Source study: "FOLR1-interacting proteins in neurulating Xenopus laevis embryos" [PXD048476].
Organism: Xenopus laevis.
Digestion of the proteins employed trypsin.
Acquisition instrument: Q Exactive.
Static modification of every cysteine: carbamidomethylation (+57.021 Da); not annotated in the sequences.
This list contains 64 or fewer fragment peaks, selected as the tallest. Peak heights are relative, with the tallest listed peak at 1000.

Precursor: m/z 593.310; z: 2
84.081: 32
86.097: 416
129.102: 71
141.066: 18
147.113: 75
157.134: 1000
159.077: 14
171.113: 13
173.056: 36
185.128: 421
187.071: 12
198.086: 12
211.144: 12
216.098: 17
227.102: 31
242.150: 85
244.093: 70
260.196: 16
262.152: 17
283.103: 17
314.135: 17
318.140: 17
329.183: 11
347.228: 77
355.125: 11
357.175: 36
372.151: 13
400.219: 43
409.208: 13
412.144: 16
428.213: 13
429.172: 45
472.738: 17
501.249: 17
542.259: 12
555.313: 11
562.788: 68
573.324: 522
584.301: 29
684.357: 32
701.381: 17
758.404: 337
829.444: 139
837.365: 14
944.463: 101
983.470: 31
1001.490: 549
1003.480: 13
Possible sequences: {"ALGN(deam)AGQPESIK": 0.99}
Mods: deamidation on N4 | Monoisotopic mass: 1184.6037 Da | Explained intensity: 93% | Backbone bonds with an ion: 9 of 11 | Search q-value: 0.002
Interpreted peaks: 84.08 -> Imm-K-NH3, 86.10 -> Imm-L/I, 129.10 -> y1-H2O, 147.11 -> y1, 157.13 -> a2, 159.08 -> internal N(deam)A-CO, 171.11 -> internal LG, 173.06 -> internal GN(deam), 185.13 -> b2, 187.07 -> internal N(deam)A, 227.10 -> internal PE, 242.15 -> b3, 244.09 -> internal GN(deam)A, 260.20 -> y2, 314.14 -> internal PES, 329.18 -> a4, 347.23 -> y3, 357.18 -> b4, 372.15 -> internal N(deam)AGQ, 400.22 -> a5, 428.21 -> b5, 472.74 -> y9²⁺, 501.25 -> y10²⁺, 555.31 -> y5-H2O, 573.32 -> y5, 584.30 -> precursor-H2O²⁺, 684.36 -> y6-NH3, 701.38 -> y6, 758.40 -> y7, 829.44 -> y8, 944.46 -> y9, 983.47 -> y10-H2O, 1001.49 -> y10